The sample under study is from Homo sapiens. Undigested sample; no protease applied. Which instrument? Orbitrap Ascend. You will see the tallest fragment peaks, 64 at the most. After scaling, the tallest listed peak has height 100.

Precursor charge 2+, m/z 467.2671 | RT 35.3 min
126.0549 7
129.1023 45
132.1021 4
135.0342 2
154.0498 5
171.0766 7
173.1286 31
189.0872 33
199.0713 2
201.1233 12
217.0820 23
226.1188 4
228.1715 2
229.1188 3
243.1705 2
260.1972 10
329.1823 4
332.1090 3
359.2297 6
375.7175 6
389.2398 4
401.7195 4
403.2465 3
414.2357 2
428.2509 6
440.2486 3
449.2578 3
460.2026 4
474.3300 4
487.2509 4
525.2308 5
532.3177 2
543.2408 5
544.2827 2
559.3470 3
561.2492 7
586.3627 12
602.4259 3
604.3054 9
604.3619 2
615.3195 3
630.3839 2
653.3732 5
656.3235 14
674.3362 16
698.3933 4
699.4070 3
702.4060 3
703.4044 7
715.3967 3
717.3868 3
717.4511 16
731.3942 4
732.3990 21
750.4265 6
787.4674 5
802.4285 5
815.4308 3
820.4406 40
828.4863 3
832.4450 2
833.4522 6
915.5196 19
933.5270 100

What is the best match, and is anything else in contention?
SEDKTIKI
ID confidence: 99%

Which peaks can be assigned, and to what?
y1 = 132.10; a2 = 189.09; b2-H2O = 199.07; b2 = 217.08; y2-NH3 = 243.17; y2 = 260.20; b3 = 332.11; y6 2+ = 359.23; b7 2+ = 401.72; b4 = 460.20; y4 = 474.33; b5-H2O = 543.24; b5 = 561.25; y5 = 602.43; b6-H2O = 656.32; b6 = 674.34; y6 = 717.45; b7 = 802.43; y7-H2O = 828.49; precursor = 933.53